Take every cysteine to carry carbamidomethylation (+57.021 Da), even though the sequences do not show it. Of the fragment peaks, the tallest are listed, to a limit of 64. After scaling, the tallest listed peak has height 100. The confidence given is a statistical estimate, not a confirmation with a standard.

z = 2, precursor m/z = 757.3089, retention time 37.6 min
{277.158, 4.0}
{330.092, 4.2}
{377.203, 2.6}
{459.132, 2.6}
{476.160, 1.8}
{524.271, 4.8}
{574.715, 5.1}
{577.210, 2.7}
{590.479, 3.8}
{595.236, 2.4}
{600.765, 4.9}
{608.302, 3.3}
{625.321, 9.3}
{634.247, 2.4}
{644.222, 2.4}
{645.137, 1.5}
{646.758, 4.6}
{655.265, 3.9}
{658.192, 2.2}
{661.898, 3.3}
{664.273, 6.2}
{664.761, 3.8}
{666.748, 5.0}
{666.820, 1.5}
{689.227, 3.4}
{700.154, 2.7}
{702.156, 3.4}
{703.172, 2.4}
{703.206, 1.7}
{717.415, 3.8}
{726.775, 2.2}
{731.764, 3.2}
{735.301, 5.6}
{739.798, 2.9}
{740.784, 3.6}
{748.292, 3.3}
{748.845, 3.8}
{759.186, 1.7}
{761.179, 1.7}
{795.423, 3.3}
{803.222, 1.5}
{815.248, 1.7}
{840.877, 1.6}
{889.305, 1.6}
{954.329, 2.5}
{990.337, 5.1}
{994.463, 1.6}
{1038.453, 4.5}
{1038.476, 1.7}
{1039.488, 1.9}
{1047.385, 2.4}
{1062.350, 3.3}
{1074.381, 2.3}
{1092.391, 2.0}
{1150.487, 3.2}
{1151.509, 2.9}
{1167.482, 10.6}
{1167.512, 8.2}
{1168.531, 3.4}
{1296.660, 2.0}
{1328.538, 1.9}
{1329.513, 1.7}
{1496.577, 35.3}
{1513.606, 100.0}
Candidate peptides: {"WCEY[Phospho]GLTFTEK": "99%"}
Elemental formula: C66H93N14O23PS
Calculated monoisotopic mass: 1512.5996 Da
Precursor mass error: +2.4 ppm
Intensity explained: 48%
Cleavages seen: 7 of 10
Protein match: Non-selective voltage-gated ion channel VDAC2 (VDAC2, P45880)
Position in protein: 75-85
Neutral mass: 1512.603 Da
Order not shown by the fragments: G5-L6, T9-K11
Marked peaks:
| m/z | ion |
|---|---|
| 377.20 | y3 +TEK |
| 524.27 | y4 +F |
| 625.32 | y5 +T |
| 795.42 | y7 +GL |
| 1038.45 | y8 +Y[Phospho] |
| 1167.48 | y9 +E |
| 664.27 | y10++ +C |
| 476.16 | b3 +WCE |
| 889.31 | b6 +Y[Phospho]GL |
| 990.34 | b7 +T |
| 608.30 | y5-NH3 |
| 1150.49 | y9-NH3 |
| 655.27 | y10-H2O++ |
| 748.29 | prec-H2O++ |
| 1513.61 | prec |

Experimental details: The sample was taken from Homo sapiens. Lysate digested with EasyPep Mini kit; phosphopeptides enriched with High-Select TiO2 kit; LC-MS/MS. The sample: strain: HEK293T; material: cell lysate; extract: TiO2 phosphopeptide enrichment. The peptides result from digestion with trypsin.